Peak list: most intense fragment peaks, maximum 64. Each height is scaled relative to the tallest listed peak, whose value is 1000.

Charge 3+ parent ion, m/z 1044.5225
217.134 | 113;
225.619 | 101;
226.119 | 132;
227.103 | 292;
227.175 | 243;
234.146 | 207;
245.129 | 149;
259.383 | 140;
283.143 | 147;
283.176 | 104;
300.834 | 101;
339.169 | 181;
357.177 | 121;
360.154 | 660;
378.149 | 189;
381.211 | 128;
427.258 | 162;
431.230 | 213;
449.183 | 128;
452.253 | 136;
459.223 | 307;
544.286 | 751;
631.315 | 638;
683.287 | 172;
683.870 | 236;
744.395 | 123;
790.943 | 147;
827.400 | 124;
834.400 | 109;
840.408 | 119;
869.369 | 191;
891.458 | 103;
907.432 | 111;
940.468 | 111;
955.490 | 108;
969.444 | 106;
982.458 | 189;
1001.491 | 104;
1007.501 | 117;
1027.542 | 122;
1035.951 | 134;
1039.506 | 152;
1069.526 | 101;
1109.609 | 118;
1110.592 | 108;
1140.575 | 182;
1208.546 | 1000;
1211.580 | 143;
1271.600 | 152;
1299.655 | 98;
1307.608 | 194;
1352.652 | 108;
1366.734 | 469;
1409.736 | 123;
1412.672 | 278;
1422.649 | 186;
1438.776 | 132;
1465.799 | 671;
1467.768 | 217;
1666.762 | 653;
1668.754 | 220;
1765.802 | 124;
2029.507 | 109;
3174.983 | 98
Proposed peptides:
* LLAEILREGNQEVPFDVPELWYEDEK (confidence 0.90)
Modifications: none | Calculated monoisotopic mass: 3130.5499 Da | Intensity explained: 42% | Bonds covered: 10 of 25 | Protein match: Leucine-rich PPR motif-containing protein, mitochondrial (LRPPRC, P42704) | Protein positions: 995-1020 | Observed mass: 3130.546 Da | Order not shown by the fragments: A3-E4, I5-E12, P14-F15, P18-E19, Y22-K26
Ions assigned:
217.134 | 113 (none);
225.619 | 101 (none);
226.119 | 132 (none);
227.103 | 292 (none);
227.175 | 243 (b2+);
234.146 | 207 (none);
245.129 | 149 (none);
259.383 | 140 (none);
283.143 | 147 (none);
283.176 | 104 (none);
300.834 | 101 (none);
339.169 | 181 (QEV-H2O internal);
357.177 | 121 (QEV internal);
360.154 | 660 (PFD internal);
378.149 | 189 (none);
381.211 | 128 (none);
427.258 | 162 (b4+);
431.230 | 213 (none);
449.183 | 128 (none);
452.253 | 136 (none);
459.223 | 307 (VPFD internal);
544.286 | 751 (none);
631.315 | 638 (none);
683.287 | 172 (y5+);
683.870 | 236 (b12++);
744.395 | 123 (none);
790.943 | 147 (none);
827.400 | 124 (none);
834.400 | 109 (none);
840.408 | 119 (none);
869.369 | 191 (y6+);
891.458 | 103 (none);
907.432 | 111 (none);
940.468 | 111 (none);
955.490 | 108 (none);
969.444 | 106 (none);
982.458 | 189 (y7+);
1001.491 | 104 (none);
1007.501 | 117 (none);
1027.542 | 122 (none);
1035.951 | 134 (none);
1039.506 | 152 (none);
1069.526 | 101 (none);
1109.609 | 118 (none);
1110.592 | 108 (none);
1140.575 | 182 (none);
1208.546 | 1000 (y9+);
1211.580 | 143 (none);
1271.600 | 152 (none);
1299.655 | 98 (none);
1307.608 | 194 (y10+);
1352.652 | 108 (none);
1366.734 | 469 (b12+);
1409.736 | 123 (none);
1412.672 | 278 (none);
1422.649 | 186 (y11+);
1438.776 | 132 (none);
1465.799 | 671 (b13+);
1467.768 | 217 (none);
1666.762 | 653 (y13+);
1668.754 | 220 (none);
1765.802 | 124 (none);
2029.507 | 109 (none);
3174.983 | 98 (none)

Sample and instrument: The specimen is from Homo sapiens. Sample conditions: strain: HEK293; material: cell lysate; extract: GFP-Trap affinity pull-down. Protein digestion was performed with trypsin. Acquired on Q Exactive HF-X with HCD.